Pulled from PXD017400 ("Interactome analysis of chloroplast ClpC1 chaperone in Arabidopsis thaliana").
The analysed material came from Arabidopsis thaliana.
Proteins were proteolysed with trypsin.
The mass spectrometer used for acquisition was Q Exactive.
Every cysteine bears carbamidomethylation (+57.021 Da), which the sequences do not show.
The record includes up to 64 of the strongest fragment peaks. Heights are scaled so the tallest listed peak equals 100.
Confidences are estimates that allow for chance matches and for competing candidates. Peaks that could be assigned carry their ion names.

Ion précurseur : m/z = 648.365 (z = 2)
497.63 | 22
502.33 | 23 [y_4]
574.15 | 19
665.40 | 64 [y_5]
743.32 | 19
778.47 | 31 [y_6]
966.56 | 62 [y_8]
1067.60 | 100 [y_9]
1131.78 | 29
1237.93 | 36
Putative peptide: DLTSTLYTLLR [0.99]
Formula: C58H98N14O19
Monoisotopic mass: 1294.7133 Da
Cleavages seen: 5 of 10
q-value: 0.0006
Observed mass: 1294.715 Da
Order not shown by the fragments: D1-L2, S4-T5, T8-R11